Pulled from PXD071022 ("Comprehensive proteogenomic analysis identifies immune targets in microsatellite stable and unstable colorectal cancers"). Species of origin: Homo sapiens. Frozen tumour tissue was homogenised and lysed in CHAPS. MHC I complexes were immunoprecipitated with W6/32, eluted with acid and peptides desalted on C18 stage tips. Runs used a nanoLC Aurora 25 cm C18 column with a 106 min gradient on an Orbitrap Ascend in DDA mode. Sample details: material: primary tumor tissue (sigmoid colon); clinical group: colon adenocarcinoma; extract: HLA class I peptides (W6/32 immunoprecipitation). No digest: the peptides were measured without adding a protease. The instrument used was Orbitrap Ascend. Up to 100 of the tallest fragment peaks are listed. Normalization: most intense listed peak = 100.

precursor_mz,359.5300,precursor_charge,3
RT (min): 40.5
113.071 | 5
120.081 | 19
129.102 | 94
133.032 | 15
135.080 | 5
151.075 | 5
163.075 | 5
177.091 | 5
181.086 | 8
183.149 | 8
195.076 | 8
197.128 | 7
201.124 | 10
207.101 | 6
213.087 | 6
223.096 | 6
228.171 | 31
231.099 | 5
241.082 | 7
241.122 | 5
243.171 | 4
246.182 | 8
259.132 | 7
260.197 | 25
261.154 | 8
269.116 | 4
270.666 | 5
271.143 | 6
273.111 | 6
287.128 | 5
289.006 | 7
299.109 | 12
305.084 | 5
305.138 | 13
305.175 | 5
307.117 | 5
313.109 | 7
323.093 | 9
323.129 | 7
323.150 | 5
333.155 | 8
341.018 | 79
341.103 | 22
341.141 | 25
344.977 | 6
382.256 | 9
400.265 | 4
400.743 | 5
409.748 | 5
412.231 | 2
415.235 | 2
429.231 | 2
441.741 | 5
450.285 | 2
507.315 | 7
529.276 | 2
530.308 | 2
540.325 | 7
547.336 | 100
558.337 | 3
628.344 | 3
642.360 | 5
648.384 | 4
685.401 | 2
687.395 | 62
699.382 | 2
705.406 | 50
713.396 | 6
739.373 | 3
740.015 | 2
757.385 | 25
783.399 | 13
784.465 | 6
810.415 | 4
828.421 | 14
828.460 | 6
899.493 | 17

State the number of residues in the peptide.
9 residues long.

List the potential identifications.
EEIGTPRKF [99%]

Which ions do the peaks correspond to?
547.34  y(4)
687.40  y(6)-H2O
705.41  y(6)
120.08  imm. F
783.40  b(7)
382.26  internal PRK
241.08  b(2)-H2O
231.10  a(2)
400.74  y(7)-H2O++
409.75  y(7)++
648.38  y(5)
530.31  y(4)-NH3
450.29  y(3)
412.23  internal GTPR

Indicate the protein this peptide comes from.
Retinoblastoma-like protein 1 (RBL1, P28749), residues 328 to 336.

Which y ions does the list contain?
y3, y4, y5, y6 and y7.

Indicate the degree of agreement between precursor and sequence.
The mass error is +1.8 ppm, as the calculated m/z is 359.5293.

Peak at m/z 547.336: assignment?
Peak m/z 547.336 -> y(4): the last 4 residues (PRKF), charge 1+.